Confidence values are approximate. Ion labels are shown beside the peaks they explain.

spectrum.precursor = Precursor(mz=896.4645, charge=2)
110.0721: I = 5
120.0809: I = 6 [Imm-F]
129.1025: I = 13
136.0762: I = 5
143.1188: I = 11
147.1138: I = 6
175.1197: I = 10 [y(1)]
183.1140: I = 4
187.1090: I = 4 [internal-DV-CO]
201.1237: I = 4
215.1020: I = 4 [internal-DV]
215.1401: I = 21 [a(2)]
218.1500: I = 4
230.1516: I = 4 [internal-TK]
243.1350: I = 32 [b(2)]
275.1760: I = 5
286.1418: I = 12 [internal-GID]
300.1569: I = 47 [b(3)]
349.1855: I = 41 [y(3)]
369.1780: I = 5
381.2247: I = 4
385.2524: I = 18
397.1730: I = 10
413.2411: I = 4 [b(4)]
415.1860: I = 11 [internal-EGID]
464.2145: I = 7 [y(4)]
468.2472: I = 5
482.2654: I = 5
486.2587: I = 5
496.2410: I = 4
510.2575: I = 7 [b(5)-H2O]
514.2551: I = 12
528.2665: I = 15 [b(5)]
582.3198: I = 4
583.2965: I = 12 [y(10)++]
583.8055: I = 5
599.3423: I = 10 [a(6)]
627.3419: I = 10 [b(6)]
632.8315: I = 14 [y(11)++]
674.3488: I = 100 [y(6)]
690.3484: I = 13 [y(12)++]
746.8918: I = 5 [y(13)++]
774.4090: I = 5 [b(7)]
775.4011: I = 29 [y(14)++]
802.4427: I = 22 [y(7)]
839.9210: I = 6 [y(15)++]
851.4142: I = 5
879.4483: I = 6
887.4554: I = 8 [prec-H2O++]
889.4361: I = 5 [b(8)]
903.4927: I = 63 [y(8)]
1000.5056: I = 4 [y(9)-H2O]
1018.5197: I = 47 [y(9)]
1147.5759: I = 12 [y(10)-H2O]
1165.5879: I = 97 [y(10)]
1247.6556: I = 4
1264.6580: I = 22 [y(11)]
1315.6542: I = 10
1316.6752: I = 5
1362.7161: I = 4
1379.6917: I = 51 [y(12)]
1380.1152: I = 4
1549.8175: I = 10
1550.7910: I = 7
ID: LEGIDVFDTKPLDSSR
Chance of being right: 0.99
Theoretical neutral mass: 1790.9050 Da; Error: +5.2 ppm; Intensity explained: 80%; From protein: Cytochrome c oxidase subunit 4, mitochondrial (COX4, P04037); Location: 75-90; Order taken from the database: P11-L12

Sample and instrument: Derived from Saccharomyces cerevisiae. The sample: material: mitochondria; genotype: wild type; method: Orbitrap Exploris 480, DDA positive mode. Protein cleavage by trypsin. Fragmentation was carried out by HCD.